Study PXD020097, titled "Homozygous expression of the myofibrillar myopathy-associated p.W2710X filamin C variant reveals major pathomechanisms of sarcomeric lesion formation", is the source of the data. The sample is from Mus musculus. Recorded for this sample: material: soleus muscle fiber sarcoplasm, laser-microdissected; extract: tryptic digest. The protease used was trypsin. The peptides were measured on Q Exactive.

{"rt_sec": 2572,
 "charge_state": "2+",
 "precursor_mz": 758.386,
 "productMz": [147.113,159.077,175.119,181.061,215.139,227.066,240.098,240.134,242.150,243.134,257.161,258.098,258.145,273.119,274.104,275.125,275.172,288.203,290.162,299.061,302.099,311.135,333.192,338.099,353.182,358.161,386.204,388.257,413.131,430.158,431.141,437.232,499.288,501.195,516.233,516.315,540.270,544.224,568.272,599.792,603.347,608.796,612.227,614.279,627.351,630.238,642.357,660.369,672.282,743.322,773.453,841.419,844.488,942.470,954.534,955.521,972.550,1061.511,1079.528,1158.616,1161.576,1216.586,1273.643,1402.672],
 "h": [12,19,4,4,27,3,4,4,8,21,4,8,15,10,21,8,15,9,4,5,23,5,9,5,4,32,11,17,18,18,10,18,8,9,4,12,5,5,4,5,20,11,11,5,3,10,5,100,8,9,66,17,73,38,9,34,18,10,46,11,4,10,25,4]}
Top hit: IEDE[+57.0215]QALGSQLQK (fairly confident)
PTMs: carbamidomethylation on E4
Theoretical neutral mass: 1514.7577 Da
Matched intensity: 70%
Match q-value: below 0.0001
Neutral mass: 1514.757 Da
Order taken from the database: none
Peak assignments: y1 = 147.113, a2 = 215.139, internal QL = 242.150, b2 = 243.134, y2-18 = 257.161, y2-17 = 258.145, internal GSQ = 273.119, internal DE[+57.0215]-28 = 274.104, y2 = 275.172, internal DE[+57.0215] = 302.099, b3 = 358.161, internal LGSQ = 386.204, y3 = 388.257, internal EDE[+57.0215]-18 = 413.131, internal DE[+57.0215]Q = 430.158, internal EDE[+57.0215] = 431.141, y4-17 = 499.288, internal DE[+57.0215]QA = 501.195, a4 = 516.233, y4 = 516.315, b4 = 544.224, y5 = 603.347, y6-18 = 642.357, y6 = 660.369, b5 = 672.282, b6 = 743.322, y7 = 773.453, y8 = 844.488, y9-18 = 954.534, y9-17 = 955.521, y9 = 972.550, y10 = 1158.616, y11 = 1273.643, y12 = 1402.672